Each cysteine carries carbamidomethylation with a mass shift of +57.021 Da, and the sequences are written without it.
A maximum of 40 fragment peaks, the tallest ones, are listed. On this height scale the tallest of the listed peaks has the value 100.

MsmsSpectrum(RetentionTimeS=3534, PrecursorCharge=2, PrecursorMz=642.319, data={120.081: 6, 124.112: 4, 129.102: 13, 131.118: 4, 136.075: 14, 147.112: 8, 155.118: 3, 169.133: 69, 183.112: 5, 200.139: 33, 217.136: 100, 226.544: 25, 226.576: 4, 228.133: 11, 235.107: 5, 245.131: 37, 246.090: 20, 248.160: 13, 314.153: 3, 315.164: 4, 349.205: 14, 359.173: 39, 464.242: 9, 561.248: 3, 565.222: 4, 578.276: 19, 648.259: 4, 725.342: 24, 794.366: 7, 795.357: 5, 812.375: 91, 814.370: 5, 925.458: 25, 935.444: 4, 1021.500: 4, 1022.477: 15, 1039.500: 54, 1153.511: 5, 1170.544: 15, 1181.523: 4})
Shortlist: {"IMNISFNDTTK": "99%"}
PTMs: none | Elemental formula: C55H90N14O19S | Calculated monoisotopic mass: 1282.6227 Da | Cleavages seen: 9 of 10 | Neutral mass: 1282.623 Da
Ion assignments:
* 147.11 = y1 +K
* 248.16 = y2 +T
* 349.21 = y3 +T
* 578.28 = y5 +ND
* 725.34 = y6 +F
* 812.38 = y7 +S
* 925.46 = y8 +I
* 1039.50 = y9 +N
* 1170.54 = y10 +M
* 245.13 = b2 +IM
* 359.17 = b3 +N
* 129.10 = y1-H2O
* 561.25 = y5-NH3
* 794.37 = y7-H2O
* 1021.50 = y9-H2O
* 1022.48 = y9-NH3
* 1153.51 = y10-NH3
* 217.14 = a2
* 200.14 = int. NI-CO
* 228.13 = int. NI
* 235.11 = int. SF
* 246.09 = int. MN
* 315.16 = int. NIS
* 120.08 = imm(F)

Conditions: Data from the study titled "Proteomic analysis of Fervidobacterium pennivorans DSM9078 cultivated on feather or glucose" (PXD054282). Source species: Fervidobacterium pennivorans DSM 9078. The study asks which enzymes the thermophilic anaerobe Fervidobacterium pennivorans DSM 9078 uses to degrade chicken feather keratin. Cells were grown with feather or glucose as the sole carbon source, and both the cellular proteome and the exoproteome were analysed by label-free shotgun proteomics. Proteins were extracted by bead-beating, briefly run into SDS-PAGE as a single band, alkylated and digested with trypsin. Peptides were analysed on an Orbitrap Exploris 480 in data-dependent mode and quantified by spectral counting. The sample: strain: DSM 9078; genome: CP003260. Digest: trypsin. The mass spectrometer used for acquisition was Orbitrap Exploris 480.